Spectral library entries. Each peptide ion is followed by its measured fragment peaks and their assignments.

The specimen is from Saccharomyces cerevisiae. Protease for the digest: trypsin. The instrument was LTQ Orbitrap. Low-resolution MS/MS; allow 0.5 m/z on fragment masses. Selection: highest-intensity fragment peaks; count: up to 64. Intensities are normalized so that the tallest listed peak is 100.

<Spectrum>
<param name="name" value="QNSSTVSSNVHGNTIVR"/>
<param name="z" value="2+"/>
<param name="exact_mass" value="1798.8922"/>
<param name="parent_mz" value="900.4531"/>
<mzs>465.2 483.2 488.6 582.0 583.0 585.4 592.5 600.4 641.8 642.7 651.1 659.0 659.6 687.4 692.5 771.1 779.6 796.5 797.5 798.3 810.7 818.3 819.1 835.4 856.5 861.3 865.6 874.3 875.0 878.0 879.8 882.9 883.6 885.0 885.6 887.4 888.3 891.8 892.7 926.7 939.0 971.1 982.0 986.7 987.5 1009.6 1010.6 1026.7 1096.7 1124.6 1141.6 1183.2 1183.8 1184.8 1199.0 1282.9 1295.7 1335.7 1396.6 1414.0 1509.8 1608.9 1609.9 1638.0</mzs>
<intensities>3 3 2 8 1 2 1 2 1 1 1 3 15 2 2 2 6 20 2 3 3 1 1 1 2 1 2 15 4 1 3 54 44 9 11 2 1 100 5 2 2 1 2 1 12 4 1 1 8 14 2 3 22 4 1 3 2 1 2 2 2 9 1 1</intensities>
<annotation>"" "" "y4" "" "" "y5-NH3" "" "" "" "" "" "" "y6" "b7-NH3" "y13++" "" "" "y7" "y7 isotope" "" "" "" "" "" "" "" "" "" "" "" "" "" "" "" "" "" "" "p-H2O++" "" "" "" "" "" "" "b10-NH3" "y9" "y9 isotope" "" "y10" "b11-NH3" "b11" "" "y11" "y11 isotope" "" "y12" "b13-NH3" "" "" "" "b15-NH3" "b16-NH3" "b16-NH3 isotope" ""</annotation>
</Spectrum>
Confidence: confident

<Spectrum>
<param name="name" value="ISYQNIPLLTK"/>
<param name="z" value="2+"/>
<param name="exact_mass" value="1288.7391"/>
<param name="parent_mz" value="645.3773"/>
<mzs>248.3 292.3 357.4 361.3 398.3 474.4 481.1 492.3 519.3 536.8 545.4 557.8 571.4 572.4 573.6 579.7 580.5 588.2 589.1 599.3 600.3 601.2 606.5 607.2 608.4 609.5 613.5 614.7 617.3 622.7 623.8 625.9 626.6 627.6 628.7 629.9 631.4 632.5 633.9 635.3 636.3 674.5 684.4 687.4 701.4 702.2 718.8 719.5 762.6 771.8 772.8 797.9 798.6 835.8 909.6 926.1 926.7 929.6 1042.6 1089.7 1132.9 1143.8 1176.6 1186.8</mzs>
<intensities>7 8 5 5 9 5 9 4 4 13 47 19 92 4 4 4 7 7 14 4 5 6 67 18 4 4 5 5 5 28 5 10 16 27 4 7 10 19 21 27 34 7 27 5 10 21 4 23 6 100 22 4 41 14 5 5 13 6 12 12 4 3 4 6</intensities>
<annotation>"y2" "" "" "y3" "" "" "" "b4" "" "" "y9++" "" "y5" "y5 isotope" "" "" "" "" "y10++ or b5-NH3" "" "" "" "b5" "" "" "" "" "" "" "" "" "" "" "" "" "" "" "" "" "" "p-H2O++" "" "y6" "" "b6-H2O" "" "" "b6" "" "" "" "" "y7" "" "y8-NH3" "" "y8" "b8" "b9" "y9" "" "b10" "y10" ""</annotation>
</Spectrum>
Confidence: confident